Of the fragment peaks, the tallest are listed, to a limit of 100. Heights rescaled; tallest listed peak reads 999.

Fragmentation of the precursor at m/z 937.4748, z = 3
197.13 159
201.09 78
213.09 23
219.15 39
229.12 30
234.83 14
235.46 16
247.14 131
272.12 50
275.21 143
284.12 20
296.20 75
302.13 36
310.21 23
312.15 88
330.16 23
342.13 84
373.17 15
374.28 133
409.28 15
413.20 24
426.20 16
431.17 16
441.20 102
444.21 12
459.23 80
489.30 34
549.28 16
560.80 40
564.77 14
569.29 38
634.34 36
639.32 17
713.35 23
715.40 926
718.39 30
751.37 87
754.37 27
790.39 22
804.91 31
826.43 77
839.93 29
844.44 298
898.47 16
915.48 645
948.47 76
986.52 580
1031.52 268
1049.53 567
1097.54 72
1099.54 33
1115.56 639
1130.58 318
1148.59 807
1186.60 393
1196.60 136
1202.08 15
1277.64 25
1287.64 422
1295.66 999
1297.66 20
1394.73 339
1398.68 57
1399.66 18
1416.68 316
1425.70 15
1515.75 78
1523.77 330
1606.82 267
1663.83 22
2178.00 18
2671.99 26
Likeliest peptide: VPVLDGHTETVFVETAEAAEPEDVKK (0.99)
Formula: C124H196N30O44; Matched intensity: 92%; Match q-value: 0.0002; Source protein: aspartate-semialdehyde dehydrogenase (asd, A0A060HJF8); Neutral mass: 2809.403 Da
Peak assignments:
m/z 275.21: y2
m/z 374.28: y3
m/z 489.30: y4
m/z 715.40: y6
m/z 844.44: y7
m/z 915.48: y8
m/z 986.52: y9
m/z 1115.56: y10
m/z 1186.60: y11
m/z 1287.64: y12
m/z 1416.68: y13
m/z 1515.75: y14
m/z 197.13: b2
m/z 296.20: b3
m/z 409.28: b4
m/z 718.39: b7
m/z 948.47: b9
m/z 1049.53: b10
m/z 1148.59: b11
m/z 1295.66: b12
m/z 1394.73: b13
m/z 1523.77: b14
m/z 826.43: y7-H2O
m/z 1097.54: y10-H2O
m/z 549.28: y10-H2O++
m/z 1398.68: y13-H2O
m/z 1399.66: y13-NH3
m/z 1031.52: b10-H2O
m/z 1130.58: b11-H2O
m/z 1277.64: b12-H2O
m/z 639.32: b12-H2O++
m/z 1606.82: b15-H2O
m/z 201.09: int. AE
m/z 219.15: int. VF-CO
m/z 229.12: int. LD
m/z 247.14: int. VF
m/z 272.12: int. AEA
m/z 284.12: int. ETA-H2O
m/z 302.13: int. ETA
m/z 310.21: int. PVL
m/z 312.15: int. ETV-H2O
m/z 330.16: int. ETV
m/z 342.13: int. PED
m/z 373.17: int. TAEA
m/z 441.20: int. PEDV
m/z 569.29: int. PEDVK

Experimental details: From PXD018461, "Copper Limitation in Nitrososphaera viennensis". Source species: Nitrososphaera viennensis EN76. Sample conditions: strain: EN76; material: cells; treatment: copper limitation (TETA chelator); time: 13 days; extract: TRIzol protein extract. Digestion of the proteins employed trypsin. Analysis was carried out on Q Exactive Plus. Peaks come from MaxQuant's processed lists, in which most multiply charged fragments are given as 1+.